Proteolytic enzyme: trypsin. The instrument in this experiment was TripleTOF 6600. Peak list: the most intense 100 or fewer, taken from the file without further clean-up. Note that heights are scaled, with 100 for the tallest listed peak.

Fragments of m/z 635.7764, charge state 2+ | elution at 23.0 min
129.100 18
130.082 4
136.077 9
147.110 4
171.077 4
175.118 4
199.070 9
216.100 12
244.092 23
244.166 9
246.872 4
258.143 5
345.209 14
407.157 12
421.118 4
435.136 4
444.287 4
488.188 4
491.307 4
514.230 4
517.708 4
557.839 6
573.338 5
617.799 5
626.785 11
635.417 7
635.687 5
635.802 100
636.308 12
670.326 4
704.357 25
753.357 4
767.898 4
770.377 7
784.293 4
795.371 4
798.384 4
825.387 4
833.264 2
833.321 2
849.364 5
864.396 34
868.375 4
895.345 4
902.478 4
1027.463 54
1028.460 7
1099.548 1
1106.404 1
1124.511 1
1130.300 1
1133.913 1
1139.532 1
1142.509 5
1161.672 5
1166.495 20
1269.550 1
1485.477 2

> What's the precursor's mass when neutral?
Multiplying (m/z − 1.00728) by 2 gives a neutral mass of 1269.538 Da.

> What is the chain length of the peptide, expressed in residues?
Its length is 10 residues.

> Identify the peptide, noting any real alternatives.
NEYC[Carbamidomethyl]MEVTPK, probability 99%

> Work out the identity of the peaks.
136.077 → immonium Y
147.110 → y1
216.100 → a2
244.092 → b2
244.166 → y2
345.209 → y3
407.157 → b3
421.118 → internal C[Carbamidomethyl]ME
444.287 → y4
514.230 → y8++
704.357 → y6
864.396 → y7
1027.463 → y8
1028.460 → y8 M+1
1106.404 → b9-H2O

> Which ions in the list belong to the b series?
b2 and b3.

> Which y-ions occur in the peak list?
y1, y2, y3, y4, y6, y7 and y8.

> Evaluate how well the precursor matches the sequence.
That is an error of +1.0 ppm, since the calculated m/z is 635.7758.

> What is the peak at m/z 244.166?
m/z 244.166 is due to y2, that is, the last 2 residues (PK), charge 1+.